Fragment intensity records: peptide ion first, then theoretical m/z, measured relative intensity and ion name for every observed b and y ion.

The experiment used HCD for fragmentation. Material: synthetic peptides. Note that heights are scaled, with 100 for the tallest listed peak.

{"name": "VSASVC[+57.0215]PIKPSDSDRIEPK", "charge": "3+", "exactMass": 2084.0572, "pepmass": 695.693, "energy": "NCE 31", "ms2": [[147.113,10.5,"y1"],[187.108,35.4,"b2"],[244.166,48.5,"y2"],[258.145,6.2,"b3"],[345.177,12.3,"b4"],[422.730,9.1,"y7^2+"],[444.245,3.2,"b5"],[486.292,2.9,"y4"],[572.286,20.0,"y10^2+"],[636.333,21.8,"y11^2+"],[642.393,5.4,"y5"],[692.875,4.7,"y12^2+"],[741.402,75.1,"y13^2+"],[821.417,81.3,"y14^2+"],[844.452,8.2,"y7"],[870.951,32.4,"y15^2+"],[914.467,51.3,"y16^2+"],[921.457,34.7,"b17^2+"],[949.986,65.6,"y17^2+"],[959.479,4.3,"y8"],[993.502,100.0,"y18^2+"],[1143.564,50.9,"y10"],[1271.659,8.0,"y11"],[1481.796,7.2,"y13"]]}

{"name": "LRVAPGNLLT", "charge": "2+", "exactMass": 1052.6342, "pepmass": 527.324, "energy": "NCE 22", "ms2": [[120.066,5.4,"y1"],[233.150,18.2,"y2"],[270.192,1.1,"b2"],[346.234,1.0,"y3"],[354.711,10.6,"b7^2+"],[369.261,0.3,"b3"],[411.253,94.4,"b8^2+"],[440.298,16.0,"b4"],[467.795,42.3,"b9^2+"],[537.351,0.3,"b5"],[594.372,1.0,"b6"],[614.351,10.7,"y6"],[685.388,0.5,"y7"],[708.415,35.9,"b7"],[784.456,0.4,"y8"],[821.499,100.0,"b8"],[934.583,9.3,"b9"]]}

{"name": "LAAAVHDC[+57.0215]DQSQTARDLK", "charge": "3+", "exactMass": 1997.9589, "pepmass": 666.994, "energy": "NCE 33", "ms2": [[147.113,21.2,"y1"],[185.128,37.1,"b2"],[256.166,27.3,"b3"],[260.197,49.6,"y2"],[327.203,19.7,"b4"],[426.271,5.1,"b5"],[459.754,2.9,"y8^2+"],[523.783,8.1,"y9^2+"],[531.325,2.8,"y4"],[541.240,3.1,"b10^2+"],[563.330,3.3,"b6"],[602.362,10.9,"y5"],[661.312,16.2,"y11^2+"],[678.357,2.8,"b7"],[703.410,21.9,"y6"],[718.825,22.4,"y12^2+"],[787.355,100.0,"y13^2+"],[831.468,11.3,"y7"],[836.889,27.9,"y14^2+"],[838.388,2.8,"b8"],[870.392,46.5,"b16^2+"],[872.408,24.5,"y15^2+"],[907.926,53.0,"y16^2+"],[918.500,19.5,"y8"],[926.934,6.7,"b17^2+"],[943.445,26.0,"y17^2+"],[953.415,13.7,"b9"],[1046.559,10.4,"y9"],[1081.473,4.9,"b10"],[1161.586,5.7,"y10"],[1321.616,9.2,"y11"],[1436.643,14.4,"y12"],[1573.702,4.6,"y13"]]}

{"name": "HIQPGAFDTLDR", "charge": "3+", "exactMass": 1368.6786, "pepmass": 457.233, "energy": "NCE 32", "ms2": [[175.119,85.0,"y1"],[238.634,10.3,"b4^2+"],[251.150,29.2,"b2"],[252.642,3.1,"y4^2+"],[267.145,24.4,"b5^2+"],[290.146,23.8,"y2"],[379.209,100.0,"b3"],[403.230,35.0,"y3"],[476.262,6.9,"b4"],[504.278,88.8,"y4"],[533.283,51.2,"b5"],[604.320,57.0,"b6"],[619.305,97.2,"y5"],[751.389,2.8,"b7"],[766.373,36.1,"y6"],[837.410,10.1,"y7"],[866.416,3.2,"b8"],[894.432,3.9,"y8"]]}

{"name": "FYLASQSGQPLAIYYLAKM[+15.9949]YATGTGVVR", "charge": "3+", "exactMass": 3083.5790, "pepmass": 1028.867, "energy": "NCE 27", "ms2": [[175.119,15.6,"y1"],[311.139,100.0,"b2"],[424.223,45.8,"b3"],[495.260,14.1,"b4"],[635.335,5.8,"y12^2+"],[797.383,12.0,"b7"],[1052.069,40.9,"y19^2+"],[1144.609,28.1,"y21^2+"],[1188.125,30.5,"y22^2+"],[1198.603,12.5,"b21^2+"],[1198.625,12.5,"y11"],[1252.154,17.6,"y23^2+"],[1269.662,10.5,"y12"],[1295.670,25.1,"y24^2+"],[1331.189,24.0,"y25^2+"]]}